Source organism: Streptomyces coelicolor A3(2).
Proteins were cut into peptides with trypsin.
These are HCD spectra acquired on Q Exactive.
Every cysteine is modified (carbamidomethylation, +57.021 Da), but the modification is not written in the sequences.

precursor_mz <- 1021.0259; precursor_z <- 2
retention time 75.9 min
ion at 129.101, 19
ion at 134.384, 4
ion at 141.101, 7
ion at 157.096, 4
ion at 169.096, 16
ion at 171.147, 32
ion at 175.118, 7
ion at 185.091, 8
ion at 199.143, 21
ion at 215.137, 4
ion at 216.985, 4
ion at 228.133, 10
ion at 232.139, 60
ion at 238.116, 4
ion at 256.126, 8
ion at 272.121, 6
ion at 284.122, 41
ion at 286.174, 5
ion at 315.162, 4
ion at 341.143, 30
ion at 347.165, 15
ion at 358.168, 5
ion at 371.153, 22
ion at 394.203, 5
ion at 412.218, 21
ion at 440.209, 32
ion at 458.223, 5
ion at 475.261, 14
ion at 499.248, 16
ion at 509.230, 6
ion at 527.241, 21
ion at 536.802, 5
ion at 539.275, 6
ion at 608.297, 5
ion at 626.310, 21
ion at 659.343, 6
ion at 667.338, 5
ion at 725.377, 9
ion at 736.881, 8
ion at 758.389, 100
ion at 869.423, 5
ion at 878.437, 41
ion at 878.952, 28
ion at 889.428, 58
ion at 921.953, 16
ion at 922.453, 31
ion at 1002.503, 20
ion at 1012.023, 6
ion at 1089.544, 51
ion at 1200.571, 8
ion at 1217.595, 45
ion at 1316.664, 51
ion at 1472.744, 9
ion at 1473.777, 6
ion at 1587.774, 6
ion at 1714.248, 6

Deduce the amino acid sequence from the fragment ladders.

The precursor's neutral mass is 2040.037 Da, given m/z 1021.0259 and charge 2+.

Starting from water plus a proton (19.018), the y series reads from the C-terminus:
y1 175.118: +156.100 = R
y2 232.139: +57.021 = G
y3 347.165: +115.026 = D
y4 475.261: +128.096 = K
y6 758.389: +283.128 = a gap consistent with P + W
y7 889.428: +131.039 = M
y8 1002.503: +113.075 = L/I
y9 1089.544: +87.041 = S
y10 1217.595: +128.051 = Q
y11 1316.664: +99.069 = V
y13 1472.744: +156.080 = a gap consistent with G + V
y14 1587.774: +115.030 = D
Subtracting the last y ion from MH+: 453.27 = a gap that this step does not resolve

b ladder, starting at 1.007 for a proton, read from the N-terminus:
b2 199.143: +198.136 = maybe V + V
b3 286.174: +87.031 = S
b? 626.310: +340.136 = a gap that this step does not resolve
b? 725.377: +99.067 = V

The complement of y 1587.774 lies 168.10 from b 286.174: a gap consistent with A + P
The complement of y 1472.744 lies 57.00 from b 626.310: G

That gives [198.136 Da]S[168.10 Da]DGVVQSLM[283.128 Da]KDGR; these steps do not settle the rest. L = Leu or Ile.

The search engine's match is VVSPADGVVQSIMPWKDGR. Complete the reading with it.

The gap of 198.136 is VV, calculated 198.137.
The gap of 168.10 is PA, calculated 168.090.
The gap of 283.128 is PW, calculated 283.132.
The whole peptide comes to 2040.046 Da, against 2040.037 measured.

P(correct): 99%
Ion assignments: y6 (758.389) | y2 (232.139) | y7 (889.428) | y9 (1089.544) | y11 (1316.664) | y10 (1217.595) | y16^2 (878.437) | internal PAD (284.122) | a2 (171.147) | internal PADGV (440.209) | y17^2 M+1 (922.453) | internal PADG (341.143) | internal SPAD (371.153) | b2 (199.143) | b7 (626.310) | y8 (1002.503) | internal GV-CO (129.101) | y17^2 (921.953) | internal PA (169.096) | y3 (347.165) | y4 (475.261) | internal VQ (228.133) | b8 (725.377) | y13 (1472.744) | y10-NH3 (1200.571) | internal SP (185.091) | internal SPA (256.126) | y13^2 (736.881) | internal PA-CO (141.101) | y1 (175.118) | internal PADGVV (539.275) | internal DGV (272.121) | precursor-H2O^2 (1012.023) | y14 (1587.774) | b3 (286.174) | b7-H2O (608.297) | internal SPA-H2O (238.116) | internal VQS (315.162) | internal GV (157.096)